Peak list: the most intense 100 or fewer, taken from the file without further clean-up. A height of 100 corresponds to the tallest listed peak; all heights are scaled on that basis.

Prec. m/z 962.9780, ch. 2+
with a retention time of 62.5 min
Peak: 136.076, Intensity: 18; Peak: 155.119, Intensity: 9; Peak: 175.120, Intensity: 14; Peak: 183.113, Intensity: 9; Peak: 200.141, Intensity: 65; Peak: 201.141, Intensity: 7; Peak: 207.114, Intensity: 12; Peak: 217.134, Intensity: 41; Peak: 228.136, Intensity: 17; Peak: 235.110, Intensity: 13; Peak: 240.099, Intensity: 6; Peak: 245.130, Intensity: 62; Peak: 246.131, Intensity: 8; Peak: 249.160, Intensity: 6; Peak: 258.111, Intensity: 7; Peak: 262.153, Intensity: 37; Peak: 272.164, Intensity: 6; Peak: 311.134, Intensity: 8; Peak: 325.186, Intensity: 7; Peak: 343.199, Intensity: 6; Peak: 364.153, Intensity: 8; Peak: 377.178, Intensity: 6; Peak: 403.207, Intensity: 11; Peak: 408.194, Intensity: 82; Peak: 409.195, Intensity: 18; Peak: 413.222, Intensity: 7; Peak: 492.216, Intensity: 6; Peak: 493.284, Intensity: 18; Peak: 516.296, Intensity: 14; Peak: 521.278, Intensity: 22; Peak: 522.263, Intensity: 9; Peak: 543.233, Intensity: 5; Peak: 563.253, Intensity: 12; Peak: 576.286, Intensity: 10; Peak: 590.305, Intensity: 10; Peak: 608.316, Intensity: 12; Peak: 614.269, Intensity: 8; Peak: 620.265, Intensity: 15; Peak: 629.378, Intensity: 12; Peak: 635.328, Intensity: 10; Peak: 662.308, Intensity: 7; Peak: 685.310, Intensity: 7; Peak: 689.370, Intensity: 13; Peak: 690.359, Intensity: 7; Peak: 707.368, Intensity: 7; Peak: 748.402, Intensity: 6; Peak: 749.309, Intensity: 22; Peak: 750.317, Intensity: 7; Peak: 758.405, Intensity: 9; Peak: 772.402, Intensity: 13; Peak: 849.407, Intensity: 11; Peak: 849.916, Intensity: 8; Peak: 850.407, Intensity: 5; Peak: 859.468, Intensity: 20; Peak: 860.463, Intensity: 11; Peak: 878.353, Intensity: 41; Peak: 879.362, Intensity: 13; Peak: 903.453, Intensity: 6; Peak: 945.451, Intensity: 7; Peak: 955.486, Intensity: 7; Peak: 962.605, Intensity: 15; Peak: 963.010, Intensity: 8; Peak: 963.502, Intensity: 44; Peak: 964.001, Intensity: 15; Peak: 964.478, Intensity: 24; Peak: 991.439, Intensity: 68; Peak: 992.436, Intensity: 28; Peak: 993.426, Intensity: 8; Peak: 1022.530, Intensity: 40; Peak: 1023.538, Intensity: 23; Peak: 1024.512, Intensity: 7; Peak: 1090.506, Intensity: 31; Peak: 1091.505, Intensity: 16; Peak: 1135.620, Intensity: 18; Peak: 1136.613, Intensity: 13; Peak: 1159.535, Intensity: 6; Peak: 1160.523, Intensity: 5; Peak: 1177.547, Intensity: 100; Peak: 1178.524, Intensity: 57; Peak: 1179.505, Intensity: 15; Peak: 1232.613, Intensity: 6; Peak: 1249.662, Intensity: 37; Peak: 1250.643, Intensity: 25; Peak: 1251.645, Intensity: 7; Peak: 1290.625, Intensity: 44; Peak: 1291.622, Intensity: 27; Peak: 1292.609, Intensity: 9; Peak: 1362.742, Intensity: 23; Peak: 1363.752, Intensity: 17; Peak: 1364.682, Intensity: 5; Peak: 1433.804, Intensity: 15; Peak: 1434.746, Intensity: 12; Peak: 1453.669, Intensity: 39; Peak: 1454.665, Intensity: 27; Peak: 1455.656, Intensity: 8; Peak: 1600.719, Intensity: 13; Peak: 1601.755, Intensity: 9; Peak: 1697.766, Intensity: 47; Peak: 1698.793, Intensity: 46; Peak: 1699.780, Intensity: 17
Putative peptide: NIPFYISVLEENEDSR (99%)
Mods: none | Formula: C85H129N21O30 | Calculated monoisotopic mass: 1923.9214 Da | Mass error: +10.4 ppm | Matched intensity: 47% | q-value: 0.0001 | Protein: Glycine N-acyltransferase-like protein 1 (GLYATL1, Q969I3) | Organism: Homo sapiens | Measured neutral mass: 1923.941 Da
Explained peaks: 175.120 -> y1 +R, 262.153 -> y2 +S, 377.178 -> y3 +D, 620.265 -> y5 +NE, 749.309 -> y6 +E, 878.353 -> y7 +E, 991.439 -> y8 +L, 1090.506 -> y9 +V, 1177.547 -> y10 +S, 1290.625 -> y11 +I, 1453.669 -> y12 +Y, 849.407 -> y14++ +PF, 228.136 -> b2 +NI, 325.186 -> b3 +P, 635.328 -> b5 +FY, 748.402 -> b6 +I, 245.130 -> y2-NH3, 1159.535 -> y10-H2O, 1160.523 -> y10-NH3, 200.141 -> a2, 408.194 -> PFY internal, 521.278 -> IPFY internal, 136.076 -> imm. Y, 246.131 -> y2-NH3 M+1, 409.195 -> PFY internal M+1, 750.317 -> y6 M+1, 879.362 -> y7 M+1, 992.436 -> y8 M+1, 1091.505 -> y9 M+1, 1291.622 -> y11 M+1, 1454.665 -> y12 M+1, 1455.656 -> y12 M+2

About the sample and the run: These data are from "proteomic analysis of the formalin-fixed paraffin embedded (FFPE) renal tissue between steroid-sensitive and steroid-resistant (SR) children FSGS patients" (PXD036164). Material from Homo sapiens was analysed. Recorded for this sample: material: kidney biopsy, formalin-fixed paraffin-embedded; clinical group: focal segmental glomerulosclerosis (children). Proteins were proteolysed with trypsin. Instrument used: Q Exactive HF. Fragmentation used: HCD.